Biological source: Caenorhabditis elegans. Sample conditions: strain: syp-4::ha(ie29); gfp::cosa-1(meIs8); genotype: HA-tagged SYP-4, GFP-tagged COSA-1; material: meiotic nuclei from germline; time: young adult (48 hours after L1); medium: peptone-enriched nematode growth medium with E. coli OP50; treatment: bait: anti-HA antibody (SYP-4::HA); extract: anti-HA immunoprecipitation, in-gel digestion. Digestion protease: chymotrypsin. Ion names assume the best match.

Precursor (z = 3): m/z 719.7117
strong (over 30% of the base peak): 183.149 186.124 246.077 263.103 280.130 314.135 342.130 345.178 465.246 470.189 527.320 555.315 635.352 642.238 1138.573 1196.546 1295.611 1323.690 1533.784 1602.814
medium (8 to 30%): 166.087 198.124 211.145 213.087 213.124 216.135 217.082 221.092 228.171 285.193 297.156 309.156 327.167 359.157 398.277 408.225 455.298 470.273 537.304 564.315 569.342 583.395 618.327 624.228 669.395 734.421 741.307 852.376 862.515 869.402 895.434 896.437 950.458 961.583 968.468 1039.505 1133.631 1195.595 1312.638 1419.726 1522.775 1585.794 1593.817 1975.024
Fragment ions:
- 555.32: b5
- 1602.81: y15
- 642.24: internal PDEQGD
- 1196.55: b11
- 186.12: internal GK
- 183.15: internal PI-CO
- 345.18: b3
- 280.13: y2
- 263.10: y2-NH3
- 342.13: internal PDE
- 465.25: y4
- 1295.61: b12
- 635.35: y6
- 314.14: internal SEP
- 527.32: a5
- 470.19: internal PDEQ
- 734.42: y7
- 537.30: b5-H2O
- 213.09: internal PD
- 1585.79: y15-NH3
- 862.52: y8
- 211.15: internal PI
- 896.44: b8
- 961.58: y9
- 1133.63: y11
- 564.32: y5
- 408.23: y3
- 327.17: b3-H2O
- 216.14: b2
- 398.28: internal VKVA
- 217.08: internal SE
- 1522.78: b14
- 1593.82: b15
- 198.12: b2-H2O
- 285.19: internal VGK
- 618.33: y6-NH3
- 166.09: y1
- 228.17: internal VK
- 1975.02: b19-NH3
Match: KSEPIPDEQGDVKVAVGKNF (0.99)
Mods: none
Formula: C95H153N25O32
Matched intensity: 72%
Bond coverage: 14 of 19
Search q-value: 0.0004
Protein match: Protein disulfide-isomerase (pdi-3, G5ED07)
Peptide ends: one end was not made by the enzyme
Residues the ladder does not order: K1-S2, P4-I5, P6-E8, G10-D11